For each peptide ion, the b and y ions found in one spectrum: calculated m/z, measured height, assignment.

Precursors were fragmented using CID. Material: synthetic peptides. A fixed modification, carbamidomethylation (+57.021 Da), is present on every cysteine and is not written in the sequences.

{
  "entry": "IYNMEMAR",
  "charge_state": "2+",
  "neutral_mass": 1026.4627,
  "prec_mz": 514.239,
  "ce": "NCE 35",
  "Mz": [175.119,246.156,277.155,376.165,377.197,391.198,457.697,506.239,637.280,651.281,751.323,782.321,853.358,914.386],
  "I": [1,3,22,2,7,12,3,20,18,4,100,2,2,10],
  "annotation": ["y(1)","y(2)","b(2)","y(6)^2+","y(3)","b(3)","y(7)^2+","y(4)","y(5)","b(5)","y(6)","b(6)","b(7)","y(7)"]
}

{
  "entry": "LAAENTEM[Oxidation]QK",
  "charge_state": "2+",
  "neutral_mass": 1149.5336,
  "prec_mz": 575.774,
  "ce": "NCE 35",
  "Mz": [185.128,256.166,275.171,326.652,383.674,385.208,422.207,448.195,483.713,499.251,519.232,551.249,600.299,652.297,729.341,766.340,876.377,895.383,966.420,1004.435,1037.457],
  "I": [30,22,21,1,6,19,38,5,91,27,26,55,18,43,5,100,12,36,91,18,9],
  "annotation": ["b(2)","b(3)","y(2)","y(5)^2+","y(6)^2+","b(4)","y(3)","y(7)^2+","y(8)^2+","b(5)","y(9)^2+","y(4)","b(6)","y(5)","b(7)","y(6)","b(8)","y(7)","y(8)","b(9)","y(9)"]
}

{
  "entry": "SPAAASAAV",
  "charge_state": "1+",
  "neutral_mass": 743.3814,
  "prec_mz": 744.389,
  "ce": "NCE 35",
  "Mz": [256.129,327.166,398.203,418.230,485.235,489.267,556.273,560.304,627.310],
  "I": [2,5,21,2,10,3,47,2,100],
  "annotation": ["b(3)","b(4)","b(5)","y(5)","b(6)","y(6)","b(7)","y(7)","b(8)"]
}

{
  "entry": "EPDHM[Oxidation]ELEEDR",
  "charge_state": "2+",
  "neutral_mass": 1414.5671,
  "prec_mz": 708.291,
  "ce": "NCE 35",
  "Mz": [290.146,331.161,419.188,469.200,479.188,537.730,548.231,563.721,595.243,621.235,626.224,643.770,661.315,755.266,790.358,868.351,937.393,997.393,1074.452,1126.436,1189.479,1241.463,1286.532],
  "I": [29,7,25,4,7,50,25,18,64,4,18,100,29,7,14,11,29,7,14,14,4,14,4],
  "annotation": ["y(2)","y(5)^2+","y(3)","y(7)^2+","b(4)","y(8)^2+","y(4)","b(9)^2+","y(9)^2+","b(10)^2+","b(5)","y(10)^2+","y(5)","b(6)","y(6)","b(7)","y(7)","b(8)","y(8)","b(9)","y(9)","b(10)","y(10)"]
}

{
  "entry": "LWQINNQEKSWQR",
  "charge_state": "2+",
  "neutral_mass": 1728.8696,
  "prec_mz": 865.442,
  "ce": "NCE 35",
  "Mz": [300.171,303.178,417.217,428.229,481.246,489.257,538.268,541.313,576.289,577.801,595.289,651.831,655.356,704.384,714.357,715.860,769.399,808.900,833.426,897.458,961.485,1026.500,1075.528,1154.595,1189.571,1241.627,1302.655,1427.707,1430.714,1555.765],
  "I": [16,5,2,34,1,31,2,5,100,22,9,18,5,56,2,49,5,25,41,5,26,12,44,12,91,14,41,7,19,11],
  "annotation": ["b(2)","y(2)","y(6)^2+","b(3)","y(7)^2+","y(3)","y(8)^2+","b(4)","y(4)","b(9)^2+","y(9)^2+","y(10)^2+","b(5)","y(5)","b(11)^2+","y(11)^2+","b(6)","y(12)^2+","y(6)","b(7)","y(7)","b(8)","y(8)","b(9)","y(9)","b(10)","y(10)","b(11)","y(11)","b(12)"]
}

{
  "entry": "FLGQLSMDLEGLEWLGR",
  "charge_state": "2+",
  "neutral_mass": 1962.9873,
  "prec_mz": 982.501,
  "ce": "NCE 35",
  "Mz": [318.181,345.224,446.240,480.251,531.304,559.324,594.306,646.356,659.827,660.346,703.343,759.885,773.430,777.396,823.914,830.452,852.425,892.423,908.967,959.495,1005.507,1072.579,1134.550,1187.605,1191.571,1304.656,1318.646,1405.678,1433.698,1518.762,1619.777,1646.821,1703.842,1732.861,1789.883],
  "I": [1,12,8,2,55,14,2,7,2,63,3,13,22,14,11,100,23,29,9,51,12,35,23,67,15,17,42,91,16,35,11,2,6,10,16],
  "annotation": ["b(3)","y(3)","b(4)","y(8)^2+","y(4)","b(5)","y(10)^2+","b(6)","y(11)^2+","y(5)","y(12)^2+","y(13)^2+","y(6)","b(7)","y(14)^2+","y(7)","y(15)^2+","b(8)","y(16)^2+","y(8)","b(9)","y(9)","b(10)","y(10)","b(11)","b(12)","y(11)","y(12)","b(13)","y(13)","b(14)","y(14)","y(15)","b(15)","b(16)"]
}

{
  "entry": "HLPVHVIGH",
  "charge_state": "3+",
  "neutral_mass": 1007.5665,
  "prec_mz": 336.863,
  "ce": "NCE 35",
  "Mz": [156.077,213.098,224.139,251.150,281.658,292.669,326.182,331.193,342.203,379.719,398.745,425.251,427.256,436.261,447.271,562.310,584.330],
  "I": [32,20,3,32,32,100,33,50,6,44,9,48,24,34,50,7,7],
  "annotation": ["y(1)","y(2)","b(4)^2+","b(2)","y(5)^2+","b(5)^2+","y(3)","y(6)^2+","b(6)^2+","y(7)^2+","b(7)^2+","y(4)","b(8)^2+","y(8)^2+","b(4)","y(5)","b(5)"]
}